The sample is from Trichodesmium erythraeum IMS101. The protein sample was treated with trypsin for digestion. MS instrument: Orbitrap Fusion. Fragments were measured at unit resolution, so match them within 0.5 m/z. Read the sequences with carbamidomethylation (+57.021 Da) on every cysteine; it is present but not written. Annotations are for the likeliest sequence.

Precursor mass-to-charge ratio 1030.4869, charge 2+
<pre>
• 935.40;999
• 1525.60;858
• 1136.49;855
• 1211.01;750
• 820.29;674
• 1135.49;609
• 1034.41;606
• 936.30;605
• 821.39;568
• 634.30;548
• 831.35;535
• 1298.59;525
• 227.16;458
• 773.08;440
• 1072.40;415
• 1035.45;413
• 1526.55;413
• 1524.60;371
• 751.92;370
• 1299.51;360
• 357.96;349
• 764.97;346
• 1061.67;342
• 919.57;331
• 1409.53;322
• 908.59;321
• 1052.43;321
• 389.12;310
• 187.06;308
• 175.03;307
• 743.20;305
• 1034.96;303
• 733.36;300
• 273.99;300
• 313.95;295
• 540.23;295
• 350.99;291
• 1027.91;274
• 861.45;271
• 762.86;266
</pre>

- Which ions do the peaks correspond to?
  [(175.03, "y1"), (187.06, "b2"), (389.12, "y3"), (634.30, "y6"), (733.36, "y7"), (762.86, "y14²⁺"), (820.29, "y8"), (935.40, "y9"), (936.30, "y9 isotope"), (1034.41, "y10"), (1135.49, "y11"), (1298.59, "y12"), (1299.51, "y12 isotope"), (1524.60, "y14")]

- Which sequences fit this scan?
  VSFDSPEYTVDSVGMGTLR
Certainty: 99%
Alternative assignments: none

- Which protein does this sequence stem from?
  GDP-mannose 4,6-dehydratase (gmd, Q118X8), residues 96 to 114.

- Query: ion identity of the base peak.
  At m/z 935.40 the ion is y9, which denotes the last 9 residues (DSVGMGTLR), charge 1+.